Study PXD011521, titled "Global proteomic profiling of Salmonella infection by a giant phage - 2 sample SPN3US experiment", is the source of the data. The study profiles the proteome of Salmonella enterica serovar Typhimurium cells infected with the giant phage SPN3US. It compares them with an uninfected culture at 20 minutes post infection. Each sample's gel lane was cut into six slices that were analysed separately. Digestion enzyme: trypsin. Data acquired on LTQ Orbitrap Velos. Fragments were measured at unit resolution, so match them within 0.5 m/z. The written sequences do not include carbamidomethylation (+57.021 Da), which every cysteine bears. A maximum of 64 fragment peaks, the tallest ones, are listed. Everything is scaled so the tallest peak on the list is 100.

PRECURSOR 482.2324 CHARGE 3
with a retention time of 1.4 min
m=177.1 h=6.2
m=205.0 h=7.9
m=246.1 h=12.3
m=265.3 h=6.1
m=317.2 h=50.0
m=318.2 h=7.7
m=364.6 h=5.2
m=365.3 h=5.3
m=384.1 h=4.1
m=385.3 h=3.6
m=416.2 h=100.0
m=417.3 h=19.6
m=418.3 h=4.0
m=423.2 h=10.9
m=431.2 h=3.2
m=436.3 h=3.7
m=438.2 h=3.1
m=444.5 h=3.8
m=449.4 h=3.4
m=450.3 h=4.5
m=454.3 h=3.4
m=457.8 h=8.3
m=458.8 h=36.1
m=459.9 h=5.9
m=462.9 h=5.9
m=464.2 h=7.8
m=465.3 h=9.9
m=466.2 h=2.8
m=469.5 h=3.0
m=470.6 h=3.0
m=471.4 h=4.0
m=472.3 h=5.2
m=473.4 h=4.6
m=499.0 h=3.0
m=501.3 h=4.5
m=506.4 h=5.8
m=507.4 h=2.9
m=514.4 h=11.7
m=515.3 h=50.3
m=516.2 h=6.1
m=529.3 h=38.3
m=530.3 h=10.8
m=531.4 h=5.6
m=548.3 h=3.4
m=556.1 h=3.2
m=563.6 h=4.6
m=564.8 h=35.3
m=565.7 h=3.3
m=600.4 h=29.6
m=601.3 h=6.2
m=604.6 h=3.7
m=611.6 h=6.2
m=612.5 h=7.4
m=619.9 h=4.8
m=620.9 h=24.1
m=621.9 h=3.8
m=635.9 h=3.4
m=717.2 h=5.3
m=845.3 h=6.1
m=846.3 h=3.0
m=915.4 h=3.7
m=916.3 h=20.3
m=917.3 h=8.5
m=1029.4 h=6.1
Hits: none found
Measured neutral mass: 1443.675 Da